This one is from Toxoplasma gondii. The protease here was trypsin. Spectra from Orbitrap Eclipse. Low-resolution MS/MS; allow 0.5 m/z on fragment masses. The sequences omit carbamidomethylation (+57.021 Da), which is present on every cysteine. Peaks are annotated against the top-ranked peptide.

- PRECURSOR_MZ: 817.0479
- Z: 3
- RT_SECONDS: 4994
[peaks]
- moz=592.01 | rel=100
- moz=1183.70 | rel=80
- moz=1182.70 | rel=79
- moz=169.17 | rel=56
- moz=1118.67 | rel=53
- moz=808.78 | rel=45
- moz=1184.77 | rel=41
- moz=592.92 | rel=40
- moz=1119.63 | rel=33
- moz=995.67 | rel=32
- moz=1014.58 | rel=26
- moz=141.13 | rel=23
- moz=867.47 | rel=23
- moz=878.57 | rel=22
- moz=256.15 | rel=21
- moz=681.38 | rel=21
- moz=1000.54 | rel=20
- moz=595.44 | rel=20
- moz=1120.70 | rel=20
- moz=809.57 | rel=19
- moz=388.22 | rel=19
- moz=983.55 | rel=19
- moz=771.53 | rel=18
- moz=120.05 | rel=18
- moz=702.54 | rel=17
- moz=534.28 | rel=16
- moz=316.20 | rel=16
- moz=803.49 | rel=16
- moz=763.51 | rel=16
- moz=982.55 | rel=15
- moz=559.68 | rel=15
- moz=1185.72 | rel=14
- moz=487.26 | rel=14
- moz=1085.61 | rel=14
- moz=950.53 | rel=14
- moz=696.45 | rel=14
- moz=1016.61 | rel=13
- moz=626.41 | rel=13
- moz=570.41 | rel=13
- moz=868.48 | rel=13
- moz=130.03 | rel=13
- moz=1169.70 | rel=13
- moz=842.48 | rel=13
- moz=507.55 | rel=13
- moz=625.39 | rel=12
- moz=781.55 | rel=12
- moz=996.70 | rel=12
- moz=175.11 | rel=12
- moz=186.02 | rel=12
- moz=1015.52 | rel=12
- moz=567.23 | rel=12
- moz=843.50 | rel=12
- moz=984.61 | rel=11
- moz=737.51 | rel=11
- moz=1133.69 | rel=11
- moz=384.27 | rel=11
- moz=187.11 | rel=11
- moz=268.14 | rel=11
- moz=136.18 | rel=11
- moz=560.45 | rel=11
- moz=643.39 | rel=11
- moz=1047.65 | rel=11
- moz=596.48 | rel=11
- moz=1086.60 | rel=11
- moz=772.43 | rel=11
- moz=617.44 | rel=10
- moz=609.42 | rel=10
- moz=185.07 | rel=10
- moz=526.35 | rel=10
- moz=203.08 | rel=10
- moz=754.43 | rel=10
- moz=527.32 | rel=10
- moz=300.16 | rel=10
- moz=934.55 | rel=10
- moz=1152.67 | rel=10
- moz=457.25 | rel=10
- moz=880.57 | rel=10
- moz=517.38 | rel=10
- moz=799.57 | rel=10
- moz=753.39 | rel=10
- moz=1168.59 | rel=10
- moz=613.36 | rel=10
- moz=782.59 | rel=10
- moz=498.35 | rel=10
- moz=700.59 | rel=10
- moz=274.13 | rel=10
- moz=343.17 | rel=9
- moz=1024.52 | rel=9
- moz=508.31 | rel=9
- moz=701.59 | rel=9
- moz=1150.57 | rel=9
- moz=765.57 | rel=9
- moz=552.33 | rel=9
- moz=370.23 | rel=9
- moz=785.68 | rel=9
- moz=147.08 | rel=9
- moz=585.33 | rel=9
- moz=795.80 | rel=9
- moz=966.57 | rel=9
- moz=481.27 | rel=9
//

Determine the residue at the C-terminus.
Lysine, K.

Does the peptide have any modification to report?
Yes, the peptide carries oxidation on M19.

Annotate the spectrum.
534.28 [y4], 681.38 [y5], 867.47 [y6], 1014.58 [y7], 1085.61 [y8], 1182.70 [y9], 592.01 [y9²⁺], 203.08 [b2], 274.13 [b3], 388.22 [b4], 643.39 [b7], 842.48 [b9], 1000.54 [b11], 1168.59 [b13], 517.38 [y4-NH3], 256.15 [b3-H2O], 370.23 [b4-H2O], 753.39 [b8-H2O], 754.43 [b8-NH3], 1150.57 [b13-H2O], 457.25 [a5], 625.39 [b7-H2O or b14-H2O²⁺], 868.48 [y6+i], 1086.60 [y8+i]

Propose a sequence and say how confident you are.
DSANPSAQAGTPAVPAFWM(ox)NCLK
How sure: 0.99

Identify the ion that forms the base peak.
Assignment for m/z 592.01: y9²⁺, i.e. the last 9 residues (PAFWMNCLK), charge 2+.

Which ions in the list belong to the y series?
y4, y5, y6, y7, y8 and y9.